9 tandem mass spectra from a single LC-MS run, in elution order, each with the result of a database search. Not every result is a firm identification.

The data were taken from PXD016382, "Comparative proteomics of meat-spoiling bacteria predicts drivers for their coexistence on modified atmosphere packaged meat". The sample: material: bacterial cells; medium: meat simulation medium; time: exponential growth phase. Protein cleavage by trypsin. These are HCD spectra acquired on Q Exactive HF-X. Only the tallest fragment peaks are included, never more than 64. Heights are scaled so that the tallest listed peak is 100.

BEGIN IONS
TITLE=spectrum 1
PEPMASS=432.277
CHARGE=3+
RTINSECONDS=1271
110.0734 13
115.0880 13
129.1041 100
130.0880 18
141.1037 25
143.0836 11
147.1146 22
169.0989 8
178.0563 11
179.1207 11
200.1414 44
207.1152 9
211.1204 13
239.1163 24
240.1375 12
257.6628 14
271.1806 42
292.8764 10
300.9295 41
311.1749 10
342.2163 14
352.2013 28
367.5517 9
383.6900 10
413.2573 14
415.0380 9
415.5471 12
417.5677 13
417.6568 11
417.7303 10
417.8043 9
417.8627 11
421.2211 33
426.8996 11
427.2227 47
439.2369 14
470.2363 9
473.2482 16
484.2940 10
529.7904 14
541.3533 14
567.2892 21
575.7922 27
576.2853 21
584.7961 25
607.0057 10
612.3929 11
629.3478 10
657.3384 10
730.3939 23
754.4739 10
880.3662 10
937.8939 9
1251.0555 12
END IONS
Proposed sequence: unknown
Precursor neutral mass: 1293.809 Da

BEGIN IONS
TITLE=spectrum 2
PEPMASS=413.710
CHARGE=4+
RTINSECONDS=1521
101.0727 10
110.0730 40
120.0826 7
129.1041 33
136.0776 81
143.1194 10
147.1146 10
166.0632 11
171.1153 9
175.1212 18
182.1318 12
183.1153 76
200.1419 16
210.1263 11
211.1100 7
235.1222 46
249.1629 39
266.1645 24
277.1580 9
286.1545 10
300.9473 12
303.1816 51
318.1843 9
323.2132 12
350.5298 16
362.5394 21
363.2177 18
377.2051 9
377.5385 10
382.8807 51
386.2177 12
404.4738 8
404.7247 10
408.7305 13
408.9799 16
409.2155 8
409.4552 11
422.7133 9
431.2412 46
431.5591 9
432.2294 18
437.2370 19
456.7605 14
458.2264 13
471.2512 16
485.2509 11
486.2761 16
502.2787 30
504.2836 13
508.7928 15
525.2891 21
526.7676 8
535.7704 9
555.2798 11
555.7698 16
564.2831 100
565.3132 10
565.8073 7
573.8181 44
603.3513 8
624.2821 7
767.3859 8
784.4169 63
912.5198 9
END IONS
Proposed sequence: none found
Precursor neutral mass: 1650.811 Da

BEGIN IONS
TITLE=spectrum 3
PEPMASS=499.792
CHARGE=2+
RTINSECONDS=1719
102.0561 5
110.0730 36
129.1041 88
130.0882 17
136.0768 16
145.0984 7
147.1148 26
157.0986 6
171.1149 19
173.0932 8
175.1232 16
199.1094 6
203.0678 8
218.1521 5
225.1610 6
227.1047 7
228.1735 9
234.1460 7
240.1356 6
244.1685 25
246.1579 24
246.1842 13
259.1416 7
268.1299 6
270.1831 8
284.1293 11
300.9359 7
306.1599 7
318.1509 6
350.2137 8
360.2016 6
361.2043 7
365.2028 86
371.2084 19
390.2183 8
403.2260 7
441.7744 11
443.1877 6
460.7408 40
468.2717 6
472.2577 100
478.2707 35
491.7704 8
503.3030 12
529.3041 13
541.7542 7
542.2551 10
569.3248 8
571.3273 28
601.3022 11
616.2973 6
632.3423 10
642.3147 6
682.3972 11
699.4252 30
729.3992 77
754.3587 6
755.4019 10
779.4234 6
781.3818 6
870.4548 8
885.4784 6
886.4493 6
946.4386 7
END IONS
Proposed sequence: LGVPEAERK
Match confidence: 90%
PTMs: none | Precursor neutral mass: 997.569 Da
Fragment annotation: 147.11 -> y_1, 503.30 -> y_4, 632.34 -> y_5, 729.40 -> y_6, 365.20 -> y_6(2+), 885.48 -> y_8, 171.11 -> b_2, 270.18 -> b_3, 129.10 -> y_1-H2O, 130.09 -> y_1-NH3, 478.27 -> b_5-H2O, 102.06 -> imm E

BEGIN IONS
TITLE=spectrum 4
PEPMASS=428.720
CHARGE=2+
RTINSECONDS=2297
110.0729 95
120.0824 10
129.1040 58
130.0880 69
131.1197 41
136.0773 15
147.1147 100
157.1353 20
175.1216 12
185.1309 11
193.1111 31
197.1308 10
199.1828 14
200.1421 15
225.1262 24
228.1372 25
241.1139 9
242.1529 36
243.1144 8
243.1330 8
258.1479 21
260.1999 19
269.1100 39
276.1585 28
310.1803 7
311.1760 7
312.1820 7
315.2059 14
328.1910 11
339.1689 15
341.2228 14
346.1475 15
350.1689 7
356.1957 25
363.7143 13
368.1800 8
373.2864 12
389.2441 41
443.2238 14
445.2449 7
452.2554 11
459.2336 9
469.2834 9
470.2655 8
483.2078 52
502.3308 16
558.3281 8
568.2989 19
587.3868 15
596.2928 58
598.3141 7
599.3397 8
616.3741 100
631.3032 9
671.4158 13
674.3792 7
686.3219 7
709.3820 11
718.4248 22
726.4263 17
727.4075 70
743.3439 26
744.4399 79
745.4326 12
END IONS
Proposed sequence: LGDFNYK
Match confidence: 60%
Precursor neutral mass: 855.425 Da
Fragment annotation: 147.11 -> y_1, 310.18 -> y_2, 686.32 -> y_5, 743.34 -> y_6, 129.10 -> y_1-H2O, 130.09 -> y_1-NH3, 258.15 -> a_3, 120.08 -> imm F, 136.08 -> imm Y

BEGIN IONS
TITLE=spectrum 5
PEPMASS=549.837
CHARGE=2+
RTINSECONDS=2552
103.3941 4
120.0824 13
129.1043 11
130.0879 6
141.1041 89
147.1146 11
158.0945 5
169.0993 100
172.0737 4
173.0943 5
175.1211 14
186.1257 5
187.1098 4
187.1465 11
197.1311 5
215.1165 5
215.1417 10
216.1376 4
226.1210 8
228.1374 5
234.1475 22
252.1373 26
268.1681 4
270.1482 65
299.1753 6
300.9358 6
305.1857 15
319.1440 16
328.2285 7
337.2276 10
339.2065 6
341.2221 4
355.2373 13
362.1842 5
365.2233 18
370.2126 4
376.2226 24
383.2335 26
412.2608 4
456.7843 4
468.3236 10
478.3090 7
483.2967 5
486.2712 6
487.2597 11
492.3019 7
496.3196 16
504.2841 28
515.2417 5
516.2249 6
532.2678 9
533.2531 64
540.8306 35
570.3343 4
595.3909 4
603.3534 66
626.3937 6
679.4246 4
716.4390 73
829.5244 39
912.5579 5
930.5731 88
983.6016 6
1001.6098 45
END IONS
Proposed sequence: PATLLVQAASK
Match confidence: 90%
PTMs: none | Precursor neutral mass: 1097.659 Da
Fragment annotation: 147.11 -> y_1, 234.15 -> y_2, 305.19 -> y_3, 376.22 -> y_4, 504.28 -> y_5, 603.35 -> y_6, 716.44 -> y_7, 829.52 -> y_8, 930.57 -> y_9, 1001.61 -> y_10, 169.10 -> b_2, 270.15 -> b_3, 383.23 -> b_4, 496.32 -> b_5, 595.39 -> b_6, 129.10 -> y_1-H2O, 130.09 -> y_1-NH3, 216.14 -> y_2-H2O, 486.27 -> y_5-H2O, 487.26 -> y_5-NH3, 912.56 -> y_9-H2O, 456.78 -> y_9-H2O(2+), 983.60 -> y_10-H2O, 492.30 -> y_10-H2O(2+), 252.14 -> b_3-H2O, 365.22 -> b_4-H2O, 478.31 -> b_5-H2O, 141.10 -> a_2, 355.24 -> a_4, 468.32 -> a_5, 540.83 -> p-H2O(2+), 173.09 -> AT internal, 187.15 -> TL-CO internal, 197.13 -> TL-H2O internal, 215.14 -> TL internal, 228.14 -> VQ internal, 299.18 -> VQA internal, 328.23 -> TLL internal, 341.22 -> LVQ internal, 370.21 -> VQAA internal, 412.26 -> LVQA internal

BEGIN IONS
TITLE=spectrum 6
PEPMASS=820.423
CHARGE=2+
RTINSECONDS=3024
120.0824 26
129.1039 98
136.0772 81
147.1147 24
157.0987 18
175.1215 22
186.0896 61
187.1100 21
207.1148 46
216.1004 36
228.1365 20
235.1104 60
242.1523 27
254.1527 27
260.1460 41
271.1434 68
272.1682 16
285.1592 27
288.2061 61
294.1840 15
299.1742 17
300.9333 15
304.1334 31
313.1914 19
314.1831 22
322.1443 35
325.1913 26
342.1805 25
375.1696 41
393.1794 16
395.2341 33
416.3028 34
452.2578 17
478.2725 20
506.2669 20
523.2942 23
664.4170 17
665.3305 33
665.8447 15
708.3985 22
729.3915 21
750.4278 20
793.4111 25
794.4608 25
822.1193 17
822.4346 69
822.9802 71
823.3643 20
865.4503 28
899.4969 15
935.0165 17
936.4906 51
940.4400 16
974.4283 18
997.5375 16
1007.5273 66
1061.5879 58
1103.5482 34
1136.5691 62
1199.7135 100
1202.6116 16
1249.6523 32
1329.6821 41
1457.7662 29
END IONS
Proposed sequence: no peptide assigned
Precursor neutral mass: 1638.831 Da

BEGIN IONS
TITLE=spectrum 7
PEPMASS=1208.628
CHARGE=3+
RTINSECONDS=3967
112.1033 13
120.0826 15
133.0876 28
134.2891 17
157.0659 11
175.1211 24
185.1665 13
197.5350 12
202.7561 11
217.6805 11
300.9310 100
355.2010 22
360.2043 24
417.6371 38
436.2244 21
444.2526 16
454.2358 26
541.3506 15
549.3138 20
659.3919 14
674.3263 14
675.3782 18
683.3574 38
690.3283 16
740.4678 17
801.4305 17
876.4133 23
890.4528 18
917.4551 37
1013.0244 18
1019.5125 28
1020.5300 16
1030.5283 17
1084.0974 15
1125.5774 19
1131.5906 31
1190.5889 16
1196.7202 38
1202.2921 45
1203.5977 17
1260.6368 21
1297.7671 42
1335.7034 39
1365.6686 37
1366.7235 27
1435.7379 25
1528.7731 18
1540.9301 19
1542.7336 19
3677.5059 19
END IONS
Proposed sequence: unassigned
Precursor neutral mass: 3622.862 Da

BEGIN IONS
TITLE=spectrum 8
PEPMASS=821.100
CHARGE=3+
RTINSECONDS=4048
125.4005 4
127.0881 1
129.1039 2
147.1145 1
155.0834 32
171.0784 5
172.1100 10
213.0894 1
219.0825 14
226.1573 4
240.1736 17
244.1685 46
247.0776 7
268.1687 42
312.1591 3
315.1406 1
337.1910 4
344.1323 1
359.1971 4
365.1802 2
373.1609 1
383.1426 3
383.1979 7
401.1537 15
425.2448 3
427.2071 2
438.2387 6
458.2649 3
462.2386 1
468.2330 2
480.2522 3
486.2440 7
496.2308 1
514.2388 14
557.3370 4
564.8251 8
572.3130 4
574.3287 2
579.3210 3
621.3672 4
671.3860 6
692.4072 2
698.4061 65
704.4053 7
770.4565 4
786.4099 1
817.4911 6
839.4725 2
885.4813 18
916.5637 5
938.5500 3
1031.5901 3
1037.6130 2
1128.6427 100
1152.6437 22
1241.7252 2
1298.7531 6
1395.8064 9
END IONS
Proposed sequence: unassigned
Precursor neutral mass: 2460.278 Da

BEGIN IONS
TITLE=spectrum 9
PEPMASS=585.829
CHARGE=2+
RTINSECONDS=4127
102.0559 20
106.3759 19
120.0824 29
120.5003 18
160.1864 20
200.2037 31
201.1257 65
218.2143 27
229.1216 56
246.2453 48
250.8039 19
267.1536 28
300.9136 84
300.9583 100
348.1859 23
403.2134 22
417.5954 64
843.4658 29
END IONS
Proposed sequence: no confident match
Precursor neutral mass: 1169.643 Da